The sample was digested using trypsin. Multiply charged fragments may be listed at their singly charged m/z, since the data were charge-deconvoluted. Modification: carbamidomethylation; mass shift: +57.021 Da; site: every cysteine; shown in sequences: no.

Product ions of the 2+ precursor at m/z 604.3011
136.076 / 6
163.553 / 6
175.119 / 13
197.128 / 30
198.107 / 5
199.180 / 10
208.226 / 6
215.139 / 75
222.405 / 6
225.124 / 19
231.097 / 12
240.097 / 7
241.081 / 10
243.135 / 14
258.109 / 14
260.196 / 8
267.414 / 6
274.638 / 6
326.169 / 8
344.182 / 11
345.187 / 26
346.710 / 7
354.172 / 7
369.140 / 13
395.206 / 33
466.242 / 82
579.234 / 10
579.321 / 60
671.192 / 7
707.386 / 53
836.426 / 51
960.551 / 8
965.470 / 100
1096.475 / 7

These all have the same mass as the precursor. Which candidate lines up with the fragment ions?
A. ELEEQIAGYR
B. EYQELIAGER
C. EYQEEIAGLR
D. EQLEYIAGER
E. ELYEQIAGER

Candidate A, ELEEQIAGYR.

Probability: 99%
Ions assigned:
ion	m/z
y1	175.12
y3	395.21
y4	466.24
y5	579.32
y6	707.39
y7	836.43
y8	965.47
b2	243.14
b2-H2O	225.12
a2	215.14
a3	344.18
internal EQ-H2O	240.10
internal EQ	258.11
immonium Y	136.08